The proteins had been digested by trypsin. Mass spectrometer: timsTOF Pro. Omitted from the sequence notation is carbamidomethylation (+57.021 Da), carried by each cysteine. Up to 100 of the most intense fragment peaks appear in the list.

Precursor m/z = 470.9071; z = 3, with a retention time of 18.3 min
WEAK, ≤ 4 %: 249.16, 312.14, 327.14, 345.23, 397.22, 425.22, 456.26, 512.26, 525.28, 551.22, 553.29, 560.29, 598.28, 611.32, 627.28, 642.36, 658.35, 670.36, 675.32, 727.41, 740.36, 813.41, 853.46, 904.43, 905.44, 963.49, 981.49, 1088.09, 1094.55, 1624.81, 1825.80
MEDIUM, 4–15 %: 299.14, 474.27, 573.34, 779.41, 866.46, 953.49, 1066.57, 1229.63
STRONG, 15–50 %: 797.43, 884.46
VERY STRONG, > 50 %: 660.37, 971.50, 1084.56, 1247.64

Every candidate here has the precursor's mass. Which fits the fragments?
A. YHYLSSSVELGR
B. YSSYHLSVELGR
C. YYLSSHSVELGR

It's C: YYLSSHSVELGR.

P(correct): 99%
Peak identities: 1247.64 (y11), 971.50 (y9), 660.37 (y6), 797.43 (y7), 884.46 (y8), 573.34 (y5), 299.14 (a2), 474.27 (y4), 1066.57 (y10-H2O), 953.49 (y9-H2O), 1229.63 (y11-H2O), 866.46 (y8-H2O), 779.41 (y7-H2O), 327.14 (b2), 425.22 (int LSSH), 642.36 (y6-H2O), 345.23 (y3), 312.14 (int SSH), 456.26 (y4-H2O)